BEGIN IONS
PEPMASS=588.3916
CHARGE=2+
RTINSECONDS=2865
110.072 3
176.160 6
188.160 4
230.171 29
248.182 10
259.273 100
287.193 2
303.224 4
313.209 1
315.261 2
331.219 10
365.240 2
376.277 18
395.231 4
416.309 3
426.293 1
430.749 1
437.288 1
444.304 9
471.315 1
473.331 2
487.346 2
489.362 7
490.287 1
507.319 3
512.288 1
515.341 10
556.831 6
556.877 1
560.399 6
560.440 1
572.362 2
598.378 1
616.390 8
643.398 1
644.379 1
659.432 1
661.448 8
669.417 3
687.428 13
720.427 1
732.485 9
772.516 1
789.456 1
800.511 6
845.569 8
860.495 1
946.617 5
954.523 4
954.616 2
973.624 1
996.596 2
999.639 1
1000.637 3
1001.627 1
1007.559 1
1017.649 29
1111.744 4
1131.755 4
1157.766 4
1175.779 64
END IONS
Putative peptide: [TMT6plex]-TLATAIK[TMT6plex], 0.99
Mods: a TMT 6/10/11-plex tag on the N-terminus and a TMT 6/10/11-plex tag on K7 | Chemical formula: C48[13C]8H100N10[15N]2O14 | Calculated monoisotopic mass: 1174.7691 Da | Error: -0.4 ppm | Share of listed intensity explained: 50% | Bonds covered: 6 of 6 | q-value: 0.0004 | From protein: Heptaprenyl diphosphate synthase component 1 (hepS, P31112) | Protein positions: 118-124
Annotated peaks:
230.171,cleaved tag
303.224,a1+
331.219,b1+
376.277,y1+
416.309,a2+
426.293,b2-H2O+
444.304,b2+
487.346,a3+
489.362,y2+
515.341,b3+
560.399,y3+
598.378,b4-H2O+
616.390,b4+
659.432,a5+
661.448,y4+
669.417,b5-H2O+
687.428,b5+
732.485,y5+
772.516,a6+
800.511,b6+
845.569,y6+
1175.779,prec+

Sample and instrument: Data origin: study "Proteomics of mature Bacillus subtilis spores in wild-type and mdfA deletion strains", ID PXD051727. The sample was prepared from Bacillus subtilis PY79. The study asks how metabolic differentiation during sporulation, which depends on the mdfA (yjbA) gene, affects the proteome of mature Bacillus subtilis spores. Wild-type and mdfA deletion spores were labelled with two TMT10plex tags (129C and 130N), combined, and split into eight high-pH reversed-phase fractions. Recorded for this sample: strain: PY79; material: mature spores; extract: high pH reversed-phase peptide fraction; fraction: 7. The protease here was trypsin. Instrument | Orbitrap Fusion.